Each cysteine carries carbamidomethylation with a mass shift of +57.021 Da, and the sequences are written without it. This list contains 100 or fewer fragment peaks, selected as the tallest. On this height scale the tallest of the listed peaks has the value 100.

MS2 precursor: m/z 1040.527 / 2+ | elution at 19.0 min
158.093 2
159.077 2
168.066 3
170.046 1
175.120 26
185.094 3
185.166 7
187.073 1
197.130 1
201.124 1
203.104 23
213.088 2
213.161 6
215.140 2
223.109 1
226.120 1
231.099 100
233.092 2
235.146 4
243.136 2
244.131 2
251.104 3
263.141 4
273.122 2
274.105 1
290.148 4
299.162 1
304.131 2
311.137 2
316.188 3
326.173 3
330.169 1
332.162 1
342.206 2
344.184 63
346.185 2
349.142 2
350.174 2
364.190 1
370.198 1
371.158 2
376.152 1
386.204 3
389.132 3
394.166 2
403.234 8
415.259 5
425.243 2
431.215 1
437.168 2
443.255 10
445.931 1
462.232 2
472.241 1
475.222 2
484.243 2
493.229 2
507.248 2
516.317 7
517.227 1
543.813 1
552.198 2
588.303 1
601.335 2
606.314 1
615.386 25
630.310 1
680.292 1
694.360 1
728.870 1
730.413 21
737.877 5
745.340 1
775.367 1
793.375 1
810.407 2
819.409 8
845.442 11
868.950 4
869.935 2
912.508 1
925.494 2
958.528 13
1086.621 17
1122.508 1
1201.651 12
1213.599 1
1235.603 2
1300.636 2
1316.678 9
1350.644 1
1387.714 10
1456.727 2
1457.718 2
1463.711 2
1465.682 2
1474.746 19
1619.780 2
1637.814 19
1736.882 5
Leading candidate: TEIVYSADDKLDDVILDR
Confidence: 0.99
Also possible: none found
PTMs: none | Formula: C90H146N22O34 | Share of listed intensity explained: 89% | Backbone bonds with an ion: 16 of 17 | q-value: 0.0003 | Neutral mass: 2079.039 Da
Peak identities:
y1-NH3	158.093
int(SA)	159.077
y1	175.120
int(IV-CO)	185.166
int(AD)	187.073
a2	203.104
b2-H2O	213.088
int(IV)	213.161
int(EI-CO)	215.140
int(YS-CO)	223.109
b2	231.099
int(YS-H2O)	233.092
int(VY-CO)	235.146
int(EI)	243.136
int(DK)	244.131
int(YS)	251.104
int(VY)	263.141
y2-NH3	273.122
int(SAD)	274.105
y2	290.148
a3	316.188
b3-H2O	326.173
int(VYS-H2O)	332.162
int(EIV)	342.206
b3	344.184
int(VYS)	350.174
y3-NH3	386.204
int(SADD)	389.132
y3	403.234
a4	415.259
b4-H2O	425.243
int(YSAD)	437.168
b4	443.255
int(DDKL)	472.241
y4	516.317
y9++	543.813
b5-H2O	588.303
y10++	601.335
b5	606.314
y5	615.386
y12++	694.360
y13-H2O++	728.870
y6	730.413
y13++	737.877
y14-H2O++	810.407
y14++	819.409
y7	845.442
y15++	868.950
y16++	925.494
y8	958.528
y9	1086.621
y10	1201.651
y11	1316.678
b12	1350.644
y12	1387.714
y13-H2O	1456.727
y13-NH3	1457.718
b13	1465.682
y13	1474.746
y14	1637.814
y15	1736.882

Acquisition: The proteins had been digested by trypsin. Acquisition: HCD on Q Exactive.